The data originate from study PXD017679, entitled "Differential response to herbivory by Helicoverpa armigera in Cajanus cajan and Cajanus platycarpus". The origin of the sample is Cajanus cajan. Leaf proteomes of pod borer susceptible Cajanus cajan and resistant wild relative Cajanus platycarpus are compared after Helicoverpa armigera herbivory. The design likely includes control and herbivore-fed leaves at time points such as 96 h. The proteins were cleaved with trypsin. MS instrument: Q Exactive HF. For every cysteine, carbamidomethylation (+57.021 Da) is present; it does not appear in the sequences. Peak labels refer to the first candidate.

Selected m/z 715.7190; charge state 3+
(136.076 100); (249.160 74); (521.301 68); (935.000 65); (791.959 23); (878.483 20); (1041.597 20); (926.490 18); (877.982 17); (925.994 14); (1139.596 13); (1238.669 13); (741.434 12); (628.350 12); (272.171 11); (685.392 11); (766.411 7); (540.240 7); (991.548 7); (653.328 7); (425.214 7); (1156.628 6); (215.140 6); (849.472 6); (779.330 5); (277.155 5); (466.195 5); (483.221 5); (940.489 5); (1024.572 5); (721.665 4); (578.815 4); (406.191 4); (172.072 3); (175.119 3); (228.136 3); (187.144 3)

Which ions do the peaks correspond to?
y1 +R 175.119, y2 +P 272.171, y9 1041.597, y9 2+ 521.301, y10 +D 1156.628, y10 2+ 578.815, y11 2+ +V 628.350, y13 2+ +LI 741.434, y14 2+ +T 791.959, y15 2+ +D 849.472, y16 2+ +G 877.982, y17 2+ +N 935.000, y18 2+ +I 991.548, b2 +YI 277.155, y9-NH3 1024.572, y10-NH3 1139.596, y11-NH3 1238.669, y17-H2O 2+ 925.994, y17-NH3 2+ 926.490, a2 249.160, int(NG) 172.072, int(TL-CO) 187.144, int(TL) 215.140, int(IN) 228.136, imm. Y 136.076, y16 2+ iso1 878.483

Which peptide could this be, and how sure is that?
YINGDTLIVDGGLWLSRPR (confidence 0.99)

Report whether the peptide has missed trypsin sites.
None were missed.